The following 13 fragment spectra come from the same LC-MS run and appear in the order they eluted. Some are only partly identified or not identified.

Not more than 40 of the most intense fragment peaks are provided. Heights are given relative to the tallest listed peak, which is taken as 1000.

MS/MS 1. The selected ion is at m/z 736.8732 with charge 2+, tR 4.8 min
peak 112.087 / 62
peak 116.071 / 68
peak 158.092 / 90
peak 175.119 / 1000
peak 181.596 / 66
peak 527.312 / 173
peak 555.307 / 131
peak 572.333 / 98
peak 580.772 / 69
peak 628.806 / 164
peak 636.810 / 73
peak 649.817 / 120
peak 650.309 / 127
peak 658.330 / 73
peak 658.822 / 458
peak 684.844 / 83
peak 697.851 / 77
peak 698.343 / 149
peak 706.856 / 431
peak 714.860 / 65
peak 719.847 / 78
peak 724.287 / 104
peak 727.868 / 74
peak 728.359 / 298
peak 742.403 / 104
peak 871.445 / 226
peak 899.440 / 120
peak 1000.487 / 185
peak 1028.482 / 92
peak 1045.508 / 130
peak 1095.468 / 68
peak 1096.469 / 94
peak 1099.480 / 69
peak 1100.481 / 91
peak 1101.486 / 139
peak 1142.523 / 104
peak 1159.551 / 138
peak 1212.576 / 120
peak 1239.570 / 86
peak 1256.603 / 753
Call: [+304.2071]-VENTEENRR and a sodium ion in place of a proton (+21.982 Da), position not fixed by the fragments
Confidence: high
Ions assigned:
  175.119 y1
  728.359 parent-NH3++
  871.445 a5
  1000.487 a6
  527.312 a2
  555.307 b2
  649.817 b8++
  899.440 b5
  1142.523 b7
  1028.482 b6
  158.092 y1-NH3
  727.868 parent-H2O++
  112.087 Imm-R-NH3

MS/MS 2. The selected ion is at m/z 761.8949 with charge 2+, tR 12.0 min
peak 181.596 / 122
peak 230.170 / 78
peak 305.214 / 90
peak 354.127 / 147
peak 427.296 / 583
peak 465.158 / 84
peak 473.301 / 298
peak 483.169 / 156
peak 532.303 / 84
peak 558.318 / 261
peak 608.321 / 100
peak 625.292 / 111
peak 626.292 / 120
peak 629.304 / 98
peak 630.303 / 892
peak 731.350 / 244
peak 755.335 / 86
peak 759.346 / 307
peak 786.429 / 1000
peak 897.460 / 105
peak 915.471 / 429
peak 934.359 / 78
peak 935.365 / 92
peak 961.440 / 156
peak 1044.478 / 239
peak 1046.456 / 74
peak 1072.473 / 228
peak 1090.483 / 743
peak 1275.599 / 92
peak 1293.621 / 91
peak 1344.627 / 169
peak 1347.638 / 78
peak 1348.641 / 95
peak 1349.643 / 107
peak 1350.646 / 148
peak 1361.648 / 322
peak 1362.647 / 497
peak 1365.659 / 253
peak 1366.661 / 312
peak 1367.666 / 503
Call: [+304.2071]-STDEPSEK[+304.2071] and a sodium ion in place of a proton (+21.982 Da), position not fixed by the fragments
Confidence: very low
Ions assigned:
  915.471 y5
  759.346 b4
  731.350 a4
  1044.478 a7
  1072.473 b7
  897.460 y5-H2O
  608.321 b3
  305.214 intact tag

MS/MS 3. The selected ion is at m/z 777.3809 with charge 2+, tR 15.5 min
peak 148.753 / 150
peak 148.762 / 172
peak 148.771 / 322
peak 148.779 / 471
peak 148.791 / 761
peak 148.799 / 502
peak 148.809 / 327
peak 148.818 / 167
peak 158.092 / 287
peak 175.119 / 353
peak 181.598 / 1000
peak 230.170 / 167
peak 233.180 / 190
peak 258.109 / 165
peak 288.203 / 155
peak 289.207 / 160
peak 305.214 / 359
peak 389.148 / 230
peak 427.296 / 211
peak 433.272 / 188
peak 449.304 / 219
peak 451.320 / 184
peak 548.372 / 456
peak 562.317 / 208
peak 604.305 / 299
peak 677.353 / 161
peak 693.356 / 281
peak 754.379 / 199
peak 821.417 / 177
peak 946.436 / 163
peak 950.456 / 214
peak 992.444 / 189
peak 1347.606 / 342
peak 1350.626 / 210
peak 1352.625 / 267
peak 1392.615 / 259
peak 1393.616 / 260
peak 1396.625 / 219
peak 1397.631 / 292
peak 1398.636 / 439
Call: [+304.2071]-QEMQEVQS[+27.9949]SR
Confidence: low
Alternatives: [+304.2071]-QEMQEVQSS[+27.9949]R [low]
The peaks do not settle the modification site.
Organism: Mus musculus
Ions assigned for the first candidate:
  305.214 intact tag
  175.119 y1
  604.305 y5
  158.092 y1-NH3
  693.356 b3
  950.456 b5
  562.317 b2
  992.444 y8
  433.272 b1
  821.417 b4

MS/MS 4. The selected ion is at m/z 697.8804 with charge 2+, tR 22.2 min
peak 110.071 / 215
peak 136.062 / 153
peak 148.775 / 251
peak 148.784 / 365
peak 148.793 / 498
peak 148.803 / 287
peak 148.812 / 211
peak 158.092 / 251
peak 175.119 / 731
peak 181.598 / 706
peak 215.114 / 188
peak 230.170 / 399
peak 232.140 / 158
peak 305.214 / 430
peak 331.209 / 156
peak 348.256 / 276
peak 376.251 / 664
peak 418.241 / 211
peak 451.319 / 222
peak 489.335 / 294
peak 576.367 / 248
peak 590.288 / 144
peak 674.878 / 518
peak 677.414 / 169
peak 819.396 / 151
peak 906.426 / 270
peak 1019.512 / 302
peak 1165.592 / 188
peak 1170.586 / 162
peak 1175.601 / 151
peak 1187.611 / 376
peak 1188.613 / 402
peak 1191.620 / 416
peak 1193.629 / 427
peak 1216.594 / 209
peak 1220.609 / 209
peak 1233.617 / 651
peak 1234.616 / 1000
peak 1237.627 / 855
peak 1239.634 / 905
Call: [+304.2071]-ALSTQGS[+27.9949]SVGR
Confidence: moderate
Alternatives: [+304.2071]-ALSTQGSS[+27.9949]VGR [very low]
The peaks do not settle the modification site.
Organism: Mus musculus
Ions assigned for the first candidate:
  175.119 y1
  376.251 b1
  305.214 intact tag
  1019.512 y10
  489.335 b2
  348.256 a1
  906.426 y9
  158.092 y1-NH3
  576.367 b3
  418.241 y4
  215.114 y2-NH3
  677.414 b4
  232.140 y2
  331.209 y3
  819.396 y8
  590.288 y6

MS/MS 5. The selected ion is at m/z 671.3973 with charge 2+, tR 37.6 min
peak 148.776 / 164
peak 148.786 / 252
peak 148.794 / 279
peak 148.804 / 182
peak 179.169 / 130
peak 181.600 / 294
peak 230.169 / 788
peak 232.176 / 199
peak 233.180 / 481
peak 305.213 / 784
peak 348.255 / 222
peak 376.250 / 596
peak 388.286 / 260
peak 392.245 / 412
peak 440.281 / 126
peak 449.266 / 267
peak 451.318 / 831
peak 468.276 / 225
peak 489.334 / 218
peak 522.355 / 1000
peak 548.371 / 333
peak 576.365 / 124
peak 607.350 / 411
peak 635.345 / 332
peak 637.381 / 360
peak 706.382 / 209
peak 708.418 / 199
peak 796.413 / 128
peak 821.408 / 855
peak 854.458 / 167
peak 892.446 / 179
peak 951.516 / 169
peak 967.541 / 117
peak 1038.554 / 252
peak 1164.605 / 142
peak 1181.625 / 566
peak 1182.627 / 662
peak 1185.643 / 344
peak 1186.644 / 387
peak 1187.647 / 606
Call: [+304.2071]-ALST[+27.9949]GEK[+304.2071]
Confidence: high
Modifications: a TMTpro tag on the N-terminus, formylation on T4 and a TMTpro tag on K7
Backbone bonds with an ion: 5 of 6
Organism: Mus musculus
Order not shown by the fragments: G5-E6
Ions assigned:
  451.318 y1
  305.213 intact tag
  376.250 b1
  637.381 y3
  548.371 a3
  348.255 a1
  489.334 b2
  576.365 b3

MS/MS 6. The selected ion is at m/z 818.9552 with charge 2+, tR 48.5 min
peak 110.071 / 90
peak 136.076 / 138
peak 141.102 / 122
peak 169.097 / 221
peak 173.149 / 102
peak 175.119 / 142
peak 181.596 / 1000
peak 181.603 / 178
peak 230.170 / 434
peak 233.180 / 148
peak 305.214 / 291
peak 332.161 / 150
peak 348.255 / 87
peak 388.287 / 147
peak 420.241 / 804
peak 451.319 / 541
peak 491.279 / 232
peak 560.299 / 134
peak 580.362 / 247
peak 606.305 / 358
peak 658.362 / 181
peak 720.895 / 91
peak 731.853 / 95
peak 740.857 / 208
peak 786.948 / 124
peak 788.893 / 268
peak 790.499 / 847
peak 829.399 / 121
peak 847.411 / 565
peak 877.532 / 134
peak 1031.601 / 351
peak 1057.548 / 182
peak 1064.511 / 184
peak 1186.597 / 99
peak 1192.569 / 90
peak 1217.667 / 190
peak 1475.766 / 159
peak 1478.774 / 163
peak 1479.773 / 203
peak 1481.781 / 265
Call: [+304.2071]-DAS[+27.9949]PGSPLEK[+304.2071]
Confidence: high
Modifications: a TMTpro tag on the N-terminus, formylation on S3 and a TMTpro tag on K10
Backbone bonds with an ion: 7 of 9
Organism: Mus musculus
Order not shown by the fragments: P4-G5, P7-L8
Ions assigned:
  790.499 y4
  420.241 b1
  847.411 b6
  451.319 y1
  606.305 b3
  1031.601 y7
  305.214 intact tag
  580.362 y2
  491.279 b2
  1217.667 y9
  1057.548 b8
  877.532 y5
  829.399 b6-H2O
  1186.597 b9

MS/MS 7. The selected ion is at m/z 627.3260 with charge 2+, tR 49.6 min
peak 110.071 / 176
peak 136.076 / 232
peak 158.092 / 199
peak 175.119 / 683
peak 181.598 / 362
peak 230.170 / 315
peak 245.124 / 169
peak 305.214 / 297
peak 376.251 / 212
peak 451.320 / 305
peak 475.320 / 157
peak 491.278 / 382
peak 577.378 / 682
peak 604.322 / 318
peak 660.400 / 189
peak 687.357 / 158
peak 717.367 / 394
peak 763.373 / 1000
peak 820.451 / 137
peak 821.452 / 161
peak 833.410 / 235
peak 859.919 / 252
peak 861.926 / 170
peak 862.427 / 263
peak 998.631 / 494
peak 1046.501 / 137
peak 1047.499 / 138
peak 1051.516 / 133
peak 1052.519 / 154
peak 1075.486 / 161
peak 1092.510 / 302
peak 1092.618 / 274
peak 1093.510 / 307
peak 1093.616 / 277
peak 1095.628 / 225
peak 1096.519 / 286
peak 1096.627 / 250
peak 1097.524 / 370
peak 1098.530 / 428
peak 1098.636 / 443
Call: [+304.2071]-ADWSSLS[+27.9949]R
Confidence: very low
Alternatives: [+304.2071]-ADWS[+27.9949]SLSR [very low]; [+304.2071]-ADWSS[+27.9949]LSR [very low]
The peaks do not settle the modification site.
Ions assigned for the first candidate:
  763.373 y6
  175.119 y1
  491.278 b2
  305.214 intact tag
  833.410 b5-H2O
  376.251 b1
  158.092 y1-NH3

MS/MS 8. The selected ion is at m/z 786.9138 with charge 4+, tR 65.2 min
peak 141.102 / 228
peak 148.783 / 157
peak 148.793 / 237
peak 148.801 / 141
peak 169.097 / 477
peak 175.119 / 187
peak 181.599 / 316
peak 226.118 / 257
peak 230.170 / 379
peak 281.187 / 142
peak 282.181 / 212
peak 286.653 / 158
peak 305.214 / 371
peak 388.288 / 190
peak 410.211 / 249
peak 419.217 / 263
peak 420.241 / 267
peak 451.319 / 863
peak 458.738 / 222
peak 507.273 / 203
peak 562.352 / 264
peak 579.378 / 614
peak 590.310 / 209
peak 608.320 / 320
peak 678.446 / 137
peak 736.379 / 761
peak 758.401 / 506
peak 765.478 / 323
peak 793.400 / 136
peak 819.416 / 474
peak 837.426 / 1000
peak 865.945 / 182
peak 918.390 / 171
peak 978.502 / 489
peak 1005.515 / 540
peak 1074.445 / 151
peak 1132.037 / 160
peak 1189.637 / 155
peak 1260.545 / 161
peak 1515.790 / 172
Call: [+304.2071]-DSTQTPAIAPQSQPAATDSSVSVQK[+304.2071], carrying a sodium ion in place of a proton (+21.982 Da) at an undetermined site
Confidence: high
Organism: Mus musculus
Ions assigned:
  837.426 b5
  451.319 y1
  736.379 b4
  579.378 y2
  1005.515 b7
  758.401 y12++
  978.502 y16++
  169.097 internal PA
  819.416 b5-H2O
  305.214 intact tag
  765.478 y4
  608.320 b3
  420.241 b1
  562.352 y2-NH3
  226.118 internal PQ
  141.102 internal PA-CO
  282.181 internal PAI
  590.310 b3-H2O
  507.273 b2
  865.945 y14++
  1515.790 y12
  1189.637 b9
  678.446 y3

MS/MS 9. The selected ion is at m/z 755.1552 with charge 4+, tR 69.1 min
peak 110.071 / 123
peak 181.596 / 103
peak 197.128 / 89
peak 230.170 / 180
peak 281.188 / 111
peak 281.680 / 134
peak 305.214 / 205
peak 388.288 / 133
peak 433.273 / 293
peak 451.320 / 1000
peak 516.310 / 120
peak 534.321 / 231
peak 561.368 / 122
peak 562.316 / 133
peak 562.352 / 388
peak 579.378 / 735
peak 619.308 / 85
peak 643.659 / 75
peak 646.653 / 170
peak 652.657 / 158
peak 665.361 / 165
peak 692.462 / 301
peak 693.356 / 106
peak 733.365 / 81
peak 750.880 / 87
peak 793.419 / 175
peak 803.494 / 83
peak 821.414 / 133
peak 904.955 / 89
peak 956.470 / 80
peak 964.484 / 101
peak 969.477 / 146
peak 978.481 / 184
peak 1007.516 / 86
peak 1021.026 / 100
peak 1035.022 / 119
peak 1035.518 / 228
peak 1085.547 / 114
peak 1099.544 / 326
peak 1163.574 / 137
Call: [+304.2071]-QTMQVDEHARPQTT[+27.9949]LEQLQK[+304.2071]
Confidence: low
Alternatives: [+304.2071]-QTMQVDEHARPQT[+27.9949]TLEQLQK[+304.2071] [low]
The peaks do not settle the modification site.
Organism: Mus musculus
Ions assigned for the first candidate:
  451.320 y1
  579.378 y2
  562.352 y2-NH3
  1099.544 b16++
  692.462 y3
  433.273 b1
  534.321 b2
  1035.518 b15++ 13C
  305.214 intact tag
  978.481 b14++
  793.419 b4
  665.361 b3
  652.657 b14+++
  969.477 b14-H2O++
  1163.574 b17++
  281.680 y2-NH3++
  110.071 Imm-H
  561.368 y2-H2O
  516.310 b2-H2O
  1035.022 b15++
  904.955 b13-H2O++
  750.880 b10++
  1007.516 b6
  803.494 y4-NH3
  733.365 b16+++

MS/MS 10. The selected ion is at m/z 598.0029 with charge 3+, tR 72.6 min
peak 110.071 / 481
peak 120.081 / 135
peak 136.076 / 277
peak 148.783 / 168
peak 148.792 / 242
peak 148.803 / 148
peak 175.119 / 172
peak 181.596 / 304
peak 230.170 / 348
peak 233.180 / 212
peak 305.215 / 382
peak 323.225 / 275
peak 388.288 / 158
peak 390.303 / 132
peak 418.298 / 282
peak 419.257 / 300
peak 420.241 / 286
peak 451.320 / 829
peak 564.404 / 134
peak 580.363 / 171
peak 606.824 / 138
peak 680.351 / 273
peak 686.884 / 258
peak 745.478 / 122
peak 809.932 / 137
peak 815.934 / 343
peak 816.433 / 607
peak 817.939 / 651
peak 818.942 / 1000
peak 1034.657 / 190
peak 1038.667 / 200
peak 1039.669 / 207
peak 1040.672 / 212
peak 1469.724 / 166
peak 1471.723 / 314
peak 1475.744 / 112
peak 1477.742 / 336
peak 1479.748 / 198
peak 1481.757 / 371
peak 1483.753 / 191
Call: [+304.2071]-DTQLITVDEK[+304.2071] with a sodium ion in place of a proton (+21.982 Da); the site is not settled
Confidence: very low
Ions assigned:
  451.320 y1
  816.433 y4
  305.215 intact tag
  420.241 b1
  686.884 y9++
  580.363 y2

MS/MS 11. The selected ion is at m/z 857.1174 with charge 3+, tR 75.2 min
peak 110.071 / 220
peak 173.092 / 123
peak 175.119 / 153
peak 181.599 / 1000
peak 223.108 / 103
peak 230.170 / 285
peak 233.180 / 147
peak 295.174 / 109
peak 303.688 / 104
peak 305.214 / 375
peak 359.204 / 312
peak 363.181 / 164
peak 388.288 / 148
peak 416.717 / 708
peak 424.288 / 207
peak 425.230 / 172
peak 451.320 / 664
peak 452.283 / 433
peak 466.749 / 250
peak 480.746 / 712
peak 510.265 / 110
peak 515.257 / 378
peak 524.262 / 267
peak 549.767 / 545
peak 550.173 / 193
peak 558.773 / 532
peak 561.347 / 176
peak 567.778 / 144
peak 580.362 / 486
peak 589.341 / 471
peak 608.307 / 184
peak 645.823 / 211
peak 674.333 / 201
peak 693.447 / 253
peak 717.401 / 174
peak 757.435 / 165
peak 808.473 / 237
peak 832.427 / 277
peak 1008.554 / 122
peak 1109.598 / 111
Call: [+304.2071]-FHQDQSSVGGLTAEDIEK[+304.2071]
Confidence: very high
Modifications: a TMTpro tag on the N-terminus and a TMTpro tag on K18
Backbone bonds with an ion: 15 of 17
Organism: Mus musculus
Order not shown by the fragments: V8-G9, A13-E14
Ions assigned:
  480.746 b5++
  416.717 b4++
  451.320 y1
  558.773 b7-H2O++
  580.362 y2
  589.341 b2
  452.283 b1
  515.257 b6-H2O++
  305.214 intact tag
  359.204 b3++
  832.427 b4
  524.262 b6++
  693.447 y3
  808.473 y4
  110.071 Imm-H
  645.823 b9++
  424.288 a1
  674.333 b10++
  608.307 b8-H2O++
  561.347 a2
  717.401 b3
  567.778 b7++
  173.092 internal TA
  1008.554 y6
  1109.598 y7
  295.174 b2++

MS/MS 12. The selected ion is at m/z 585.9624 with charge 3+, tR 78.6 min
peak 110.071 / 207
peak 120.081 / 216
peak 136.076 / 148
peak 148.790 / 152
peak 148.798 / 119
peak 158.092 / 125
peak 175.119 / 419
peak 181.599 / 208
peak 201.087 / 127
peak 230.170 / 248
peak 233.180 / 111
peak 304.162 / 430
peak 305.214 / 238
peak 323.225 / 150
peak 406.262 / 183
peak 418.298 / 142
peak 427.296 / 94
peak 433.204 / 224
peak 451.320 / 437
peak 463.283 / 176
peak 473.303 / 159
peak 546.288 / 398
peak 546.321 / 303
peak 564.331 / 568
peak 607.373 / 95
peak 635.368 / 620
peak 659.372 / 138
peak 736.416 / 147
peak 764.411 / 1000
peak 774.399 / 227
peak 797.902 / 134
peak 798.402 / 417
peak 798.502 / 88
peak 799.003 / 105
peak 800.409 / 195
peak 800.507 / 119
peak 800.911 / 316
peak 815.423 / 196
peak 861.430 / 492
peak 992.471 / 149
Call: [+304.2071]-TGTAEMSS[+27.9949]ILEER
Confidence: high
Modifications: a TMTpro tag on the N-terminus and formylation on S8
Backbone bonds with an ion: 12 of 12
Organism: Mus musculus
Order not shown by the fragments: none
Ions assigned:
  764.411 b5
  635.368 b4
  564.331 b3
  861.430 y7
  304.162 y2
  175.119 y1
  546.288 y4
  546.321 b3-H2O
  305.214 intact tag
  774.399 y6
  433.204 y3
  406.262 b1
  463.283 b2
  992.471 y8
  736.416 a5
  659.372 y5
  201.087 internal AE
  158.092 y1-NH3
  607.373 a4

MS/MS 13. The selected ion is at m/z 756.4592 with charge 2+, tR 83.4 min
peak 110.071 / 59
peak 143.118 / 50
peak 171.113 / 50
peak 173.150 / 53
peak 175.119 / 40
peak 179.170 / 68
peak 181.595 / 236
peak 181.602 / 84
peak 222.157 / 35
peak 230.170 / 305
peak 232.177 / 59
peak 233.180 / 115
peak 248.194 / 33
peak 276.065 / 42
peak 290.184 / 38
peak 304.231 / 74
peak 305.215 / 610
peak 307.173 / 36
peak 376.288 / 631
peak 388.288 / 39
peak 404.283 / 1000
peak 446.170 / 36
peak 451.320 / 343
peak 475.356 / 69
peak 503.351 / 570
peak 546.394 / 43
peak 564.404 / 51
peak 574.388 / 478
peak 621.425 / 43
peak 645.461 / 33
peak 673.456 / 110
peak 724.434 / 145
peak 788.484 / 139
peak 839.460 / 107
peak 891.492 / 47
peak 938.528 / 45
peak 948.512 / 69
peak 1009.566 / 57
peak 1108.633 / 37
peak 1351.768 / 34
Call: [+304.2071]-VVAVDCGIK[+304.2071]
Confidence: very high
Modifications: a TMTpro tag on the N-terminus and a TMTpro tag on K9
Backbone bonds with an ion: 8 of 8
Organism: Mus musculus
Order not shown by the fragments: none
Ions assigned:
  404.283 b1
  376.288 a1
  305.215 intact tag
  503.351 b2
  574.388 b3
  451.320 y1
  724.434 y4
  788.484 b5
  673.456 b4
  839.460 y5
  948.512 b7
  475.356 a2
  1009.566 y7
  564.404 y2
  171.113 internal VA
  143.118 internal VA-CO
  891.492 b6
  938.528 y6
  546.394 a3
  621.425 y3
  276.065 internal DCG
  1108.633 y8
  645.461 a4

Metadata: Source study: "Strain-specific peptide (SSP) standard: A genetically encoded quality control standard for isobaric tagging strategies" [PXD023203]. Species sampled: Mus musculus. Sample details: material: liver; mixed channels: liver from 8 mouse strains (129S1/SvImJ, A/J, C57BL/6J, CAST/EiJ, NOD/ShiLtJ, NZO/HlLtJ, PWK/PhJ, WSB/EiJ). Digested with trypsin. Acquired on Orbitrap Eclipse with HCD.